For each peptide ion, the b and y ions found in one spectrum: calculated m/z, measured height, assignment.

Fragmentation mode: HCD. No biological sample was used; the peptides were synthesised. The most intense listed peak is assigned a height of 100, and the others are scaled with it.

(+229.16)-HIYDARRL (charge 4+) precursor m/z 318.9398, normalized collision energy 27
    184.118:15 "b1++"
    240.660:2 "b2++"
    258.174:100 "y4++"
    288.203:2 "y2+"
    315.688:8 "y5++"
    322.192:1 "b3++"
    367.229:67 "b1+"
    379.705:12 "b4++"
    397.219:60 "y6++"
    453.761:18 "y7++"
    480.313:15 "b2+"

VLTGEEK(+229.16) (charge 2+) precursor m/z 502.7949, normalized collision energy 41
    213.160:55 "b2+"
    376.276:97 "y1+"
    505.318:100 "y2+"
    634.361:27 "y3+"
    691.382:87 "y4+"
    792.430:76 "y5+"

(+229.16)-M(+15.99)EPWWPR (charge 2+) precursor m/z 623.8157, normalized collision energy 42
    175.119:56 "y1+"
    272.172:100 "y2+"
    458.251:19 "y3+"
    506.248:8 "b2+"
    644.330:7 "y4+"
    741.383:89 "y5+"
    789.380:26 "b4+"
    870.426:13 "y6+"
    1072.512:4 "b6+"

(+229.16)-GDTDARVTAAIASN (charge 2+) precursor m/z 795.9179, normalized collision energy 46
    133.061:32 "y1+"
    220.093:18 "y2+"
    287.192:9 "b1+"
    291.130:3 "y3+"
    402.219:40 "b2+"
    472.754:2 "b7++"
    503.266:11 "b3+"
    523.277:8 "b8++"
    544.788:17 "y11++"
    558.796:15 "b9++"
    594.315:18 "b10++"
    618.293:100 "b4+"
    650.857:6 "b11++"
    686.375:2 "b12++"
    689.330:18 "b5+"
    845.431:2 "b6+"
    973.543:9 "y10+"
    1088.569:2 "y11+"
    1116.585:2 "b9+"
    1187.622:2 "b10+"
    1189.617:2 "y12+"

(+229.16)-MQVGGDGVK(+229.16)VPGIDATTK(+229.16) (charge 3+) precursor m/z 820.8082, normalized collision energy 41
    361.211:66 "b1+"
    376.276:55 "y1+"
    477.323:37 "y2+"
    489.269:93 "b2+"
    578.371:27 "y3+"
    588.338:34 "b3+"
    645.359:10 "b4+"
    649.408:75 "y4+"
    665.881:100 "b9++"
    702.381:9 "b5+"
    715.416:29 "b10++"
    744.464:9 "y10++"
    764.435:28 "y5+"
    792.453:8 "b12++"
    817.408:58 "b6+"
    822.508:10 "y12++"
    848.995:4 "b13++"
    874.429:35 "b7+"
    877.519:10 "y6+"
    906.508:11 "b14++"
    934.541:11 "y7+"
    973.497:27 "b8+"
    1031.593:88 "y8+"
    1130.662:9 "y9+"
    1330.755:5 "b9+"

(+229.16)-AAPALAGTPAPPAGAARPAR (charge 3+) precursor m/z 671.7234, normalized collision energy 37
    175.119:11 "y1+"
    301.207:15 "b1+"
    343.209:10 "y3+"
    349.706:1 "y7++"
    372.244:30 "b2+"
    433.751:15 "y9++"
    469.297:2 "b3+"
    482.278:100 "y10++"
    517.796:4 "y11++"
    540.334:34 "b4+"
    566.323:32 "y12++"
    616.847:3 "y13++"
    641.384:1 "y6+"
    645.357:5 "y14++"
    653.418:37 "b5+"
    680.876:4 "y15++"
    698.406:2 "y7+"
    724.456:17 "b6+"
    737.418:2 "y16++"
    769.443:3 "y8+"
    781.477:18 "b7+"
    821.463:15 "y18++"
    835.981:2 "b17++"
    856.981:5 "y19++"
    866.495:14 "y9+"
    882.525:22 "b8+"
    920.026:3 "b19++"
    963.548:19 "y10+"
    1034.585:3 "y11+"
    1050.615:8 "b10+"
    1131.638:7 "y12+"

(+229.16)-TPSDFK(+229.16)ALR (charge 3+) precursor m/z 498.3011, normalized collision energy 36
    175.119:60 "y1+"
    288.203:3 "y2+"
    331.218:36 "b1+"
    358.753:2 "y4++"
    359.240:5 "y3+"
    432.287:100 "y5++"
    489.800:5 "y6++"
    515.303:4 "b3+"
    533.316:3 "y7++"
    567.832:38 "b6++"
    581.843:66 "y8++"
    603.350:41 "b7++"
    630.330:61 "b4+"
    659.892:26 "b8++"
    777.398:2 "b5+"
    1065.625:2 "y7+"
    1162.678:8 "y8+"

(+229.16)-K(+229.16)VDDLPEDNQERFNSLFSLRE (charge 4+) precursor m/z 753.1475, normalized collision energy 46
    148.060:2 "y1+"
    294.218:7 "b1++"
    304.162:5 "y2+"
    343.752:3 "b2++"
    401.265:30 "b3++"
    417.246:2 "y3+"
    458.779:100 "b4++"
    504.278:5 "y4+"
    515.321:17 "b5++"
    563.847:2 "b6++"
    587.428:8 "b1+"
    628.369:5 "b7++"
    634.841:3 "y10++"
    651.346:7 "y5+"
    685.882:7 "b8++"
    720.376:3 "b14+++"
    742.904:3 "b9++"
    749.387:3 "b15+++"
    764.430:4 "y6+"
    801.523:4 "b3+"
    820.413:10 "y13++"
    851.462:6 "y7+"
    877.926:3 "y14++"
    916.550:15 "b4+"
    949.505:1 "b12++"
    965.505:7 "y8+"
    990.974:2 "y16++"
    1029.635:3 "b5+"
    1047.516:5 "y17++"
    1112.573:6 "y9+"
    1123.576:2 "b15++"

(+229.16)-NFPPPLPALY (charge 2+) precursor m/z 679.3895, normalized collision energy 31
    182.081:3 "y1+"
    295.165:15 "y2+"
    344.213:4 "b1+"
    366.202:1 "y3+"
    463.255:17 "y4+"
    491.282:33 "b2+"
    588.334:11 "b3+"
    685.387:3 "b4+"
    770.445:1 "y7+"
    895.524:100 "b6+"
    1063.614:15 "b8+"

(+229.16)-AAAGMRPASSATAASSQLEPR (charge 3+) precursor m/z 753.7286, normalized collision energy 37
    175.119:45 "y1+"
    272.172:100 "y2+"
    301.207:16 "b1+"
    372.244:15 "b2+"
    394.226:8 "b6++"
    401.214:4 "y3+"
    443.282:12 "b3+"
    500.303:27 "b4+"
    514.298:5 "y4+"
    521.787:2 "b9++"
    565.303:4 "b10++"
    565.794:2 "y11++"
    600.821:6 "b11++"
    631.344:14 "b5+"
    642.357:11 "y5+"
    651.345:17 "b12++"
    686.864:17 "b13++"
    722.382:21 "b14++"
    729.389:7 "y6+"
    765.898:11 "b15++"
    809.414:5 "b16++"
    816.421:8 "y7+"
    873.444:8 "b17++"
    887.458:11 "y8+"
    944.471:2 "y19++"
    958.495:10 "y9+"
    979.989:3 "y20++"
    994.507:3 "b19++"
    1043.033:2 "b20++"
    1059.543:8 "y10+"
    1130.580:6 "y11+"
    1200.636:2 "b11+"
    1217.612:7 "y12+"
    1301.683:3 "b12+"
    1304.644:6 "y13+"
    1375.681:4 "y14+"
    1443.758:3 "b14+"
    1472.734:15 "y15+"